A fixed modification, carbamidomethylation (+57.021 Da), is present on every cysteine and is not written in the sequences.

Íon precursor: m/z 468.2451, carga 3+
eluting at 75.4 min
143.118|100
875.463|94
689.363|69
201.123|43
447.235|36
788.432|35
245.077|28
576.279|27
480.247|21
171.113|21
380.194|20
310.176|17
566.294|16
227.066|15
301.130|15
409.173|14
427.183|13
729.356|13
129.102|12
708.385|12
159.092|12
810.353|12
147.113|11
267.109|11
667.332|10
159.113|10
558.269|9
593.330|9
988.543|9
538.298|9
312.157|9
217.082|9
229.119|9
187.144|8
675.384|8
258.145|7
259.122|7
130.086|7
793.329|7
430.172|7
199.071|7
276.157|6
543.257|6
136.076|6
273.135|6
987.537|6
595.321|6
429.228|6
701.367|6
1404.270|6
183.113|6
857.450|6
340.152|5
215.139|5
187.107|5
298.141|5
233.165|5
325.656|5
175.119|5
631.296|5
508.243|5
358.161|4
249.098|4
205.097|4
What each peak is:
  147.113 y1 +K
  310.176 y2 +Y
  447.235 y3 +H
  576.279 y4 +E
  689.363 y5 +L
  788.432 y6 +V
  875.463 y7 +S
  988.543 y8 +I
  171.113 b2 +GL
  129.102 y1-H2O
  130.086 y1-NH3
  558.269 y4-H2O
  857.450 y7-H2O
  429.228 y7-H2O 2+
  143.118 a2
  159.113 internal-SV-CO
  183.113 internal-IS-H2O
  187.107 internal-SV
  201.123 internal-IS
  217.082 internal-ED-CO
  227.066 internal-ED-H2O
  229.119 internal-DI
  245.077 internal-ED
  249.098 internal-EH-H2O
  267.109 internal-EH
  273.135 internal-HY-CO
  301.130 internal-HY
  340.152 internal-LED-H2O
  358.161 internal-LED
  380.194 internal-LEH
  430.172 internal-EHY
  543.257 internal-LEHY
  136.076 imm Y
Candidate: GLEDISVLEHYK
Confidence: 99%
Modified residues: none; Molecular formula: C63H99N15O21; Calculated mass: 1401.7140 Da; Precursor mass error: -0.4 ppm; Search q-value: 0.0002; Residues whose order the peaks leave open: G1-L2, E3-D4

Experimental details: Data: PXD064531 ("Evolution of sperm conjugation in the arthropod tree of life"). The peptides result from digestion with trypsin. MS instrument: Orbitrap Fusion Lumos.